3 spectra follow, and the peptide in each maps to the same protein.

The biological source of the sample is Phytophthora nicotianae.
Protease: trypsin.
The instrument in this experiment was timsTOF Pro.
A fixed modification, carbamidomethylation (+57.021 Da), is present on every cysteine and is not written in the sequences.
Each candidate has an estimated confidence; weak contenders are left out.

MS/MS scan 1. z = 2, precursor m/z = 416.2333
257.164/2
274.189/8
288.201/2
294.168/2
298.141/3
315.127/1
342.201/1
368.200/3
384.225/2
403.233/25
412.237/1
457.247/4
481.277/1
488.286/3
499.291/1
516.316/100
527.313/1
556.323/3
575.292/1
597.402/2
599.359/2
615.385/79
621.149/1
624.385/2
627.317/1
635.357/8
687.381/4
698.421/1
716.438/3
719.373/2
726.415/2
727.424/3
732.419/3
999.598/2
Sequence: DTVLEVR, probability 0.99
Marked peaks: y4 516.316 | y5 615.385 | y3 403.233 | y2 274.189 | y6 716.438 | b3-H2O 298.141 | y2-NH3 257.164 | y4-NH3 499.291 | y6-H2O 698.421

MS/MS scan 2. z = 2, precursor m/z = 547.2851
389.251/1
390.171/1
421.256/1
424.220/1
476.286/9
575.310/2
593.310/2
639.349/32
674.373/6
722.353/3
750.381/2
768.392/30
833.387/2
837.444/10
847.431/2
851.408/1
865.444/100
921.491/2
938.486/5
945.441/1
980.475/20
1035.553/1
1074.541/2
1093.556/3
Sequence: IDPEYSTLR, probability 0.99
Marked peaks: y7 865.444 | y5 639.349 | y6 768.392 | y8 980.475 | y4 476.286 | parent 1093.556 | y6-H2O 750.381 | y7-H2O 847.431 | y3 389.251 | y7-H2O²⁺ 424.220 | internal PEY 390.171
Likely co-fragmented peptide: GPTYVDAEIK (2+, m/z 546.78): y5 575.310 | y6 674.373 | y7 837.444 | y8 938.486

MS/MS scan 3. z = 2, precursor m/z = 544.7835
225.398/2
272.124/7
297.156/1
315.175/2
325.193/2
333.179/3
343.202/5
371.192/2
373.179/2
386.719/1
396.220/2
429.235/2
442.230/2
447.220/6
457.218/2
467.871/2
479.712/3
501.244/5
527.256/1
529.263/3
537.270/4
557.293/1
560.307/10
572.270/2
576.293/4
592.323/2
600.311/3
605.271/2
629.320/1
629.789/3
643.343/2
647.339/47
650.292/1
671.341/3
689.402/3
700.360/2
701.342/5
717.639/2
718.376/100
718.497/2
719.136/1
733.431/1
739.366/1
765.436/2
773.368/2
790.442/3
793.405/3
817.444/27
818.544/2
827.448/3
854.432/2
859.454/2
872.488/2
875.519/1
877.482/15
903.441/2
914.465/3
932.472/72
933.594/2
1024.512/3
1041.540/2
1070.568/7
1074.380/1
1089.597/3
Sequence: GVDVASLNADK, probability 0.99
Marked peaks: y7 718.376 | y9 932.472 | y6 647.339 | y8 817.444 | y5 560.307 | b3 272.124 | y4 447.220 | y7-NH3 701.342 | y9-H2O 914.465 | b6 529.263 | y3 333.179 | b4 371.192 | b5 442.230 | y7-H2O 700.360 | b8-NH3 739.366 | y6-H2O 629.320

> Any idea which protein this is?
H(+)-transporting two-sector ATPase (AM587_10013361, W2I7V0).

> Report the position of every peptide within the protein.
GVDVASLNADK (117-127), DTVLEVR (190-196), IDPEYSTLR (471-479).

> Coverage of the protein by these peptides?
In residues: 27 of 618, or 4%.